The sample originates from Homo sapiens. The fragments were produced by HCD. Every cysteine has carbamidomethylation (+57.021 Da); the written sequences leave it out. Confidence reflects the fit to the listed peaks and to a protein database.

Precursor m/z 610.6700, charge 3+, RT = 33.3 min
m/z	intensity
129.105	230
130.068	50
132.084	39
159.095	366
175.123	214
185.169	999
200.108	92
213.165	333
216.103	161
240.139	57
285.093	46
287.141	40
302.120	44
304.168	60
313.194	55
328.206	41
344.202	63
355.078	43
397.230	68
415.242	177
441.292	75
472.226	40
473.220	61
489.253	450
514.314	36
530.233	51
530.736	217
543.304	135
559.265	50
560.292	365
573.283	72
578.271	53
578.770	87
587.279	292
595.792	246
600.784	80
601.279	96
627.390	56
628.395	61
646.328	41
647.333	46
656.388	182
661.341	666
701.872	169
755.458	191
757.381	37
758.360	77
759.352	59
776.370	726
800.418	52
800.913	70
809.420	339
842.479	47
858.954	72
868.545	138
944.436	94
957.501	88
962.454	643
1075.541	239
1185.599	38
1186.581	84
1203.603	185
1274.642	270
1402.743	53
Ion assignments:
868.545	b8+
944.436	y8-H2O+
Possible sequences:
  GKTVKLQIWDTAGQER (0.60)
  NLKASLENSLREVEAR selected as M+1 (0.05)
The fragments do not clearly separate these candidates.